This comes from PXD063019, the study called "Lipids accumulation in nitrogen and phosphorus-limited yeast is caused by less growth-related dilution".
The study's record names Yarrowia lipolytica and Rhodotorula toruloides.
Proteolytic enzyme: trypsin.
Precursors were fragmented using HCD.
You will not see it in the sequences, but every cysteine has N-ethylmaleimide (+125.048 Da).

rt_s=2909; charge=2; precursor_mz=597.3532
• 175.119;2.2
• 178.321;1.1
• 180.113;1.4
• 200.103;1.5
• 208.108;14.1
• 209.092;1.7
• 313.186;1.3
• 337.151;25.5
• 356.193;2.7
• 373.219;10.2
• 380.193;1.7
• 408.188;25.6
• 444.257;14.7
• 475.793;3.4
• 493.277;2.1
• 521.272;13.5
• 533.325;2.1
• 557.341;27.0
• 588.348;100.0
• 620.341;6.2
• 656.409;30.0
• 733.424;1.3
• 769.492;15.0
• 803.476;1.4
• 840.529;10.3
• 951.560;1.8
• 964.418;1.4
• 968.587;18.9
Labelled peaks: 175.12 -> y(1); 200.10 -> internal QA; 208.11 -> b(2)-18; 209.09 -> b(2)-17; 313.19 -> internal QAL; 337.15 -> b(3)-17; 356.19 -> y(3)-17; 373.22 -> y(3); 408.19 -> b(4)-17; 444.26 -> y(4); 475.79 -> y(9)-18^2; 521.27 -> b(5)-17; 533.33 -> y(10)^2; 557.34 -> y(5); 588.35 -> precursor-18^2; 620.34 -> b(6)-17; 656.41 -> y(6); 733.42 -> b(7)-17; 769.49 -> y(7); 803.48 -> b(8)-18; 840.53 -> y(8); 951.56 -> y(9)-17; 968.59 -> y(9)
Top hit: QPQALVLAPTR
ID confidence: 99%
Could also be: none close
Elemental formula: C53H92N16O15 | Monoisotopic mass: 1192.6928 Da | Precursor error: -0.8 ppm | Intensity explained: 98% | Backbone bonds with an ion: 9 of 10 | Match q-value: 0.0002 | Order not fixed by the main ion series: P9-T10